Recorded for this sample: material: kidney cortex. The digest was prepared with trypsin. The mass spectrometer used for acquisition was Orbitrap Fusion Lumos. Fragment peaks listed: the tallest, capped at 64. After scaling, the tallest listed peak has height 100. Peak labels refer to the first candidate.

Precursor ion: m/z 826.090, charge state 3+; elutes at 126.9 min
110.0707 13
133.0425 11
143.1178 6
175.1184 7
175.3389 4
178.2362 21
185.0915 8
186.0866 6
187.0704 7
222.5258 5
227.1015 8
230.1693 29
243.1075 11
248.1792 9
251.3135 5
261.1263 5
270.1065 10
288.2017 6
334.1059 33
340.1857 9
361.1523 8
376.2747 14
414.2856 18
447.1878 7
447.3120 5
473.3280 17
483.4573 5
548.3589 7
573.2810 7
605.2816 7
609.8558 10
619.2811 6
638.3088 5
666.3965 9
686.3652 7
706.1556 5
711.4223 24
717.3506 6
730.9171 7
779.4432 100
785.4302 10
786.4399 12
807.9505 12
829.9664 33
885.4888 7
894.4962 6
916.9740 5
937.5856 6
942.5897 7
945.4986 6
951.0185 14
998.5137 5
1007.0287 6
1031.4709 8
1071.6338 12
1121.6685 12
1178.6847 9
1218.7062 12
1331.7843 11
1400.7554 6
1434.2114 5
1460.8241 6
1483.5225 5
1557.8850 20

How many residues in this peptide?
19 amino acid residues.

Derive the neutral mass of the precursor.
Take the m/z, subtract 1.00728, multiply what remains by 3, and you get 2475.248 Da.

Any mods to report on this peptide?
Yes, it is modified: oxidation on M3 and a TMT 6/10/11-plex tag on K19.

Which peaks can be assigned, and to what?
779.4432 [y11++], 334.1059 [b3], 829.9664 [y12++], 230.1693 [intact tag], 1557.8850 [y11], 414.2856 [y5++], 473.3280 [y2], 951.0185 [y14++], 376.2747 [y1], 1071.6338 [y7], 1218.7062 [y8], 243.1075 [NQ internal], 1331.7843 [y9], 609.8558 [y8++], 270.1065 [b3-CH4SO], 666.3965 [y9++], 340.1857 [PEL internal], 227.1015 [PE internal], 187.0704 [b2], 885.4888 [y13-NH3++], 730.9171 [y10++], 942.5897 [y6], 447.1878 [b4], 1460.8241 [y10], 1007.0287 [y15-NH3++], 261.1263 [M(+15.99)L internal]

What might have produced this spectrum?
DAM(+15.99)LENQTPELFEDVVRPK(+229.16)
Confidence: 99%

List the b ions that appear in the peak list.
b2, b3 and b4.